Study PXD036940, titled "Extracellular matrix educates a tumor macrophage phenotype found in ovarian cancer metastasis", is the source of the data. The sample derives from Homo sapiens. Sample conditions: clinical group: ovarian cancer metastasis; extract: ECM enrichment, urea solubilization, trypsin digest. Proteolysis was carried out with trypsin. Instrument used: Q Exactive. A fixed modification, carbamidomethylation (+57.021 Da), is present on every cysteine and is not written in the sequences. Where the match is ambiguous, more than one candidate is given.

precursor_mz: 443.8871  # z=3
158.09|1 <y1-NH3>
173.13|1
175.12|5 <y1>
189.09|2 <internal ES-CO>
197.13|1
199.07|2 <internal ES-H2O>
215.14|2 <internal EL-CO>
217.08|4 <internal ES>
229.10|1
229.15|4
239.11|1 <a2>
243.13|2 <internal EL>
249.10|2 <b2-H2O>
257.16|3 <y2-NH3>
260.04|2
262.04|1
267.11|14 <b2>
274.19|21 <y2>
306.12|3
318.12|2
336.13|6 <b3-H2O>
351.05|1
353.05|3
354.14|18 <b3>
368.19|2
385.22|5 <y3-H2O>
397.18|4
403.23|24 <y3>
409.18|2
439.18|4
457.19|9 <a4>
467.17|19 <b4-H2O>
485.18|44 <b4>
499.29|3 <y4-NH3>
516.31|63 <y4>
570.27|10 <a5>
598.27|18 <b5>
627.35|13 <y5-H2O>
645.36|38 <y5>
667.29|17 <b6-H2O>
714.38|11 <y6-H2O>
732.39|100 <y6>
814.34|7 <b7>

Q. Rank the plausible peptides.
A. HESMISELEVR, 99%

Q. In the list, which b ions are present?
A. b2, b3, b4, b5 and b7.

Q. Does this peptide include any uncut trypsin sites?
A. None.

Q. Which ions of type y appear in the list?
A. y1, y2, y3, y4, y5 and y6.

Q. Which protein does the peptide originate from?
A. Myosin-11 (MYH11, P35749), residues 1032 to 1042.